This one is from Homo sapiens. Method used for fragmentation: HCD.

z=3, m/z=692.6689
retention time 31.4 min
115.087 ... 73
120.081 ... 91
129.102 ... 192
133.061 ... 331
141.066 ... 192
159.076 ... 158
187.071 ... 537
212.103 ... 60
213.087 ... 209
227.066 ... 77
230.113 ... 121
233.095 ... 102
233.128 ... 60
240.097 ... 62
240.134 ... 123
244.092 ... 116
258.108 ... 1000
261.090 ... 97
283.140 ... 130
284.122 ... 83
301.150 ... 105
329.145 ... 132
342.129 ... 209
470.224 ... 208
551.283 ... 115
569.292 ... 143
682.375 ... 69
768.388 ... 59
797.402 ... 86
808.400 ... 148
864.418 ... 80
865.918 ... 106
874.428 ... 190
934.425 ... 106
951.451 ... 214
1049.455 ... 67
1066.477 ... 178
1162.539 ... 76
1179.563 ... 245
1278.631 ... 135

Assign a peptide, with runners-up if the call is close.
ADAAPDEKVLDSGFREIEN
Reliability: 99%

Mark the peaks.
120.081 imm F; 133.061 y1; 159.076 a2; 187.071 b2; 213.087 int PD; 230.113 a3; 240.097 b3-H2O; 240.134 int AAP; 244.092 y2-H2O; 258.108 b3; 284.122 int APD; 301.150 a4; 329.145 b4; 342.129 int PDE; 470.224 int PDEK; 569.292 int PDEKV; 682.375 int PDEKVL; 768.388 y13++; 864.418 y7; 865.918 y15-NH3++; 874.428 y15++; 934.425 y8-NH3; 951.451 y8; 1049.455 y9-NH3; 1066.477 y9; 1162.539 y10-NH3; 1179.563 y10; 1278.631 y11

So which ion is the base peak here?
It is b3 at m/z 258.108: the first 3 residues (ADA), charge 1+.

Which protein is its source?
Polymeric immunoglobulin receptor (PIGR, P01833), residues 578 to 596.

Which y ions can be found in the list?
y1, y7, y8, y9, y10, y11, y13 and y15.

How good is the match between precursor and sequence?
The deviation from the calculated m/z of 692.6675 is +2.0 ppm.